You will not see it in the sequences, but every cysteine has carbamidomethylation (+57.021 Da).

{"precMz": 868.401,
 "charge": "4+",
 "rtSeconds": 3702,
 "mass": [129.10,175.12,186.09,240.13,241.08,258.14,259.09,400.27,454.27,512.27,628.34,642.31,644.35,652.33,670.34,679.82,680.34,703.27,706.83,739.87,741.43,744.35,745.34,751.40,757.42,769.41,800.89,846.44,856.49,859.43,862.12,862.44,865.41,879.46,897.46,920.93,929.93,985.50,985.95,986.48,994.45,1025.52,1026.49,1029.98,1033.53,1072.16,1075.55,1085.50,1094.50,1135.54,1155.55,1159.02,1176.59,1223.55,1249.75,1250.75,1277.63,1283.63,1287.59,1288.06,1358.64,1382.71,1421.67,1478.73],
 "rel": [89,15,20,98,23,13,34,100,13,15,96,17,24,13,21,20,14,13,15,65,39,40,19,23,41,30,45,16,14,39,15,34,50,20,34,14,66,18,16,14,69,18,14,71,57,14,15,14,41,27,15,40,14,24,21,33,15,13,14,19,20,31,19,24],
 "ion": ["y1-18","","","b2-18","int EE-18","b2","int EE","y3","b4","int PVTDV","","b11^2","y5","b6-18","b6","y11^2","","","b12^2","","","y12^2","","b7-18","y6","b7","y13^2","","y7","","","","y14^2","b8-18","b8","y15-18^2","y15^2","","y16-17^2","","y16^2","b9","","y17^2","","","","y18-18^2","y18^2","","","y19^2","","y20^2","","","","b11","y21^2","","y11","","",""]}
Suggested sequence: EKPVTDVQQEEEAEEELEDEEEVIEDPRK 0.99
Monoisotopic mass: 3469.5744 Da; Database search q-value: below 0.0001; Protein match: Nucleolar complex protein 3 homolog (Noc3l, Q8VI84); Neutral mass: 3469.575 Da

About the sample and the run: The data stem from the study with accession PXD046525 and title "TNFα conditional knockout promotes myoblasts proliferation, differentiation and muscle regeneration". The sample was prepared from Mus musculus. Recorded for this sample: material: primary myoblasts; genotype: floxed control (Tnf flox); time: 2 days differentiation; extract: nuclear protein fraction. enzyme=trypsin. Which instrument and fragmentation? Orbitrap Exploris 480 and HCD.